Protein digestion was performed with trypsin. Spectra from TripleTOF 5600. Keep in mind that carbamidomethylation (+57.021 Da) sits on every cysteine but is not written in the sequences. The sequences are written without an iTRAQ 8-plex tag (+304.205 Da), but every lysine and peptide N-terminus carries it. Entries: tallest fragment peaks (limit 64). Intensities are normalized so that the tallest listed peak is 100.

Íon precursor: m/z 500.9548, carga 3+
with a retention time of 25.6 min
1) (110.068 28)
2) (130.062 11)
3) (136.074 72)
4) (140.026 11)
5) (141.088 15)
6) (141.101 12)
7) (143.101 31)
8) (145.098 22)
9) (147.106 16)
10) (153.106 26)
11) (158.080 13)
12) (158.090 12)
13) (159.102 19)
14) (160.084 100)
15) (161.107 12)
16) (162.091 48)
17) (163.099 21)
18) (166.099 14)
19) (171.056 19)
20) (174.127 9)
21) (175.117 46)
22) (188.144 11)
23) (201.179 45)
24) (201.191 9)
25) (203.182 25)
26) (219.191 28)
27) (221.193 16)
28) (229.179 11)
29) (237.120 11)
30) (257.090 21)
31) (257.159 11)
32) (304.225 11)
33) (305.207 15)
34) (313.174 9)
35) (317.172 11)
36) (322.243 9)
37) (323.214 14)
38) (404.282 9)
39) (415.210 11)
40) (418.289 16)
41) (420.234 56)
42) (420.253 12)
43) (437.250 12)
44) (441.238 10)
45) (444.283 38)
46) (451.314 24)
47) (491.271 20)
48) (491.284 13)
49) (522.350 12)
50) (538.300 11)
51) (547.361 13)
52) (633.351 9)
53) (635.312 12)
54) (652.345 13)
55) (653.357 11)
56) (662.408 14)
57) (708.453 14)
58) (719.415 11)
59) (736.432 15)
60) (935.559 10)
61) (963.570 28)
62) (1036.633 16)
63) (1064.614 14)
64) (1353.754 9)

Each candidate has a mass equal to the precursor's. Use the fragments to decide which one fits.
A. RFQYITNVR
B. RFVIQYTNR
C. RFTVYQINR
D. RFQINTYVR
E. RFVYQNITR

The answer is D. The b and y ions that match come to 2 for A, 1 for B, 1 for C, 7 for D and 1 for E.

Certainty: confident, 99%
Assignments:
- y_1, 175.117
- y_3, 437.250
- y_4, 538.300
- y_5, 652.345
- b_3, 736.432
- b_5, 963.570
- b_6, 1064.614
- y_1-17, 158.090
- y_2-17, 257.159
- y_5-17, 635.312
- b_3-17, 719.415
- a_3, 708.453
- Y immonium, 136.074